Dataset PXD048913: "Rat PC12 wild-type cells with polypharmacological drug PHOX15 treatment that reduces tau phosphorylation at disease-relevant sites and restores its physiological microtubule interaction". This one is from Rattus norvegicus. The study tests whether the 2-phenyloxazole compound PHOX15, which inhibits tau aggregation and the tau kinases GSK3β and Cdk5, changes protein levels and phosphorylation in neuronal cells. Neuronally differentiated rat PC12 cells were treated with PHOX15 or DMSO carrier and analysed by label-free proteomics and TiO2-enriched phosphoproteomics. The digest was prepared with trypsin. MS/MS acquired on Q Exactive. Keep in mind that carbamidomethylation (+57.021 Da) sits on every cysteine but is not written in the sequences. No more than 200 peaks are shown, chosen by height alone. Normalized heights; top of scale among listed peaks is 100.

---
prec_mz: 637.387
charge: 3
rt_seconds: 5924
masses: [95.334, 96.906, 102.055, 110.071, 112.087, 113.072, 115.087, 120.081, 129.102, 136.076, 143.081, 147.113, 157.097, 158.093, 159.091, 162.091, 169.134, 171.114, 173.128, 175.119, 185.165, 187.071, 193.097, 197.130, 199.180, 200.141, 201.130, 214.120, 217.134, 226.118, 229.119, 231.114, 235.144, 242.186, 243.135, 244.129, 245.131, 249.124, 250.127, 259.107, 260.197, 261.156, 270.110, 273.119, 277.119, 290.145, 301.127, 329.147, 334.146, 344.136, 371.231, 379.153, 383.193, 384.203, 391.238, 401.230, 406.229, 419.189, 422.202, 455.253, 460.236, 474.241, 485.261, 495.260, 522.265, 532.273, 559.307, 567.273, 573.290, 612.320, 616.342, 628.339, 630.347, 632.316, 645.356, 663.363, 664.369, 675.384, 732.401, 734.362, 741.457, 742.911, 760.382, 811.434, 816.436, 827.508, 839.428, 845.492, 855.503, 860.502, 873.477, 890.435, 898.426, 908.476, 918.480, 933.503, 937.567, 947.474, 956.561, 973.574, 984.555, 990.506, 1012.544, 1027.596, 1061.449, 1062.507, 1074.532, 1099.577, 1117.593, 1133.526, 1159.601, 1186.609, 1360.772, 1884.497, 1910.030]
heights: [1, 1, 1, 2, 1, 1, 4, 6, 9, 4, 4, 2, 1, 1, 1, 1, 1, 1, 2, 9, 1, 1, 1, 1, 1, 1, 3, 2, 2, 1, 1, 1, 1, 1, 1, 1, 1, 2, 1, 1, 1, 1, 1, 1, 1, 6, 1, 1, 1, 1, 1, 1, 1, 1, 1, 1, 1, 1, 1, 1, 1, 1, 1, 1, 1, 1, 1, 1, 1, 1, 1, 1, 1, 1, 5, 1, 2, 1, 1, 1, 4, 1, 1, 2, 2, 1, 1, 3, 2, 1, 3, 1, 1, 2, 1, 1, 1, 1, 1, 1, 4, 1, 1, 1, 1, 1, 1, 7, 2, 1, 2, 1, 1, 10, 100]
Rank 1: RIELYGLKPVPGDLVLK
Confidence in the match: fairly confident, 90%
PTMs: none
Formula: C90H152N22O23
Matched intensity: 12%
Bonds covered: 7 of 16
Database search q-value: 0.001
Organism: Rattus norvegicus
Precursor neutral mass: 1909.139 Da
Stretches of unproven order: R1-Y5, P9-V10, P11-V15
Annotated peaks: 129.10 [y1-H2O], 741.46 [y7], 136.08 [imm Y], 845.49 [b7], 147.11 [y1], 937.57 [y9], 973.57 [b8], 102.06 [imm E], 260.20 [y2], 112.09 [imm R-NH3], 956.56 [b8-NH3], 732.40 [b6], 371.23 [y7++], 242.19 [y2-H2O], 675.38 [b5]